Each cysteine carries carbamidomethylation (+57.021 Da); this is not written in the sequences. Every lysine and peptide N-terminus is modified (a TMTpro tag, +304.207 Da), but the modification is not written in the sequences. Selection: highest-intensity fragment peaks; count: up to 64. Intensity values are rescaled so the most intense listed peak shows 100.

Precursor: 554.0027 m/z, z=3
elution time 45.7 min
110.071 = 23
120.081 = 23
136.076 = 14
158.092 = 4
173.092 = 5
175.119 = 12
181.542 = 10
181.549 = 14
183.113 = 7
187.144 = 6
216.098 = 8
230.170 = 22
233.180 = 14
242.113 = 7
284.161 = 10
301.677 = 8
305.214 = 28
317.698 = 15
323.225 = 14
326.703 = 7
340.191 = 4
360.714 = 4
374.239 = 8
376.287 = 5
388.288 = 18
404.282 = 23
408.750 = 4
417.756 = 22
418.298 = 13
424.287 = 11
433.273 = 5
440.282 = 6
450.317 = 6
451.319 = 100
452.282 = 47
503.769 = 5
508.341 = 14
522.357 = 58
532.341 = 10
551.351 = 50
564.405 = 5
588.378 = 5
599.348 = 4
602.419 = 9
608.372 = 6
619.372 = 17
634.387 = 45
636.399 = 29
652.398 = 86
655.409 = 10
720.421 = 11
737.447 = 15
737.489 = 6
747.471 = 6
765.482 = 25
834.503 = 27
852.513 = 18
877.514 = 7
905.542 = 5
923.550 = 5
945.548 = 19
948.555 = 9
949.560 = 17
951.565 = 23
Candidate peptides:
- FVTLSATNAK [firm, 99%]
Formula: C63[13C]14H128N14[15N]4O21
Calculated monoisotopic mass: 1658.9853 Da
Precursor error: +0.6 ppm
Intensity explained: 59%
Protein: ATPase WRNIP1 (Wrnip1, Q91XU0)
Protein positions: 287-296
Precursor neutral mass: 1658.986 Da
Order taken from the database: none
Peak assignments:
110.071 = 23 [?]
120.081 = 23 [imm(F)]
136.076 = 14 [?]
158.092 = 4 [?]
173.092 = 5 [int(AT)]
175.119 = 12 [?]
181.542 = 10 [?]
181.549 = 14 [?]
183.113 = 7 [?]
187.144 = 6 [?]
216.098 = 8 [int(TN)]
230.170 = 22 [?]
233.180 = 14 [?]
242.113 = 7 [?]
284.161 = 10 [?]
301.677 = 8 [?]
305.214 = 28 [intact tag]
317.698 = 15 [?]
323.225 = 14 [?]
326.703 = 7 [?]
340.191 = 4 [?]
360.714 = 4 [y4-NH3^2+]
374.239 = 8 [?]
376.287 = 5 [?]
388.288 = 18 [?]
404.282 = 23 [?]
408.750 = 4 [?]
417.756 = 22 [?]
418.298 = 13 [?]
424.287 = 11 [a1]
433.273 = 5 [?]
440.282 = 6 [?]
450.317 = 6 [?]
451.319 = 100 [y1]
452.282 = 47 [b1]
503.769 = 5 [?]
508.341 = 14 [?]
522.357 = 58 [y2]
532.341 = 10 [?]
551.351 = 50 [b2]
564.405 = 5 [?]
588.378 = 5 [?]
599.348 = 4 [?]
602.419 = 9 [?]
608.372 = 6 [?]
619.372 = 17 [y3-NH3]
634.387 = 45 [b3-H2O]
636.399 = 29 [y3]
652.398 = 86 [b3]
655.409 = 10 [?]
720.421 = 11 [y4-NH3]
737.447 = 15 [y4]
737.489 = 6 [a4]
747.471 = 6 [b4-H2O]
765.482 = 25 [b4]
834.503 = 27 [b5-H2O]
852.513 = 18 [b5]
877.514 = 7 [?]
905.542 = 5 [b6-H2O]
923.550 = 5 [b6]
945.548 = 19 [?]
948.555 = 9 [?]
949.560 = 17 [?]
951.565 = 23 [?]

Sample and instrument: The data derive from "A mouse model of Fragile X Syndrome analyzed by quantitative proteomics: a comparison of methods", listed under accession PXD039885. The sample under study is from Mus musculus. The study compares seven quantitative proteomics strategies (label-free DDA, BoxCar, DIA, and several TMTpro methods including MS2, SPS-MS3, real-time search and complementary ion quantification) on cerebellum from wild type and Fmr1 knockout mice, a model of Fragile X Syndrome. Four biological replicates per genotype, each pooled from three mice, were prepared. In TMT runs all samples of both genotypes are multiplexed in one run. The sample: material: cerebellum; tmt mix: wild type and Fmr1 knockout. Enzyme used for proteolysis: trypsin. Instrument: Orbitrap Eclipse; fragmentation: HCD.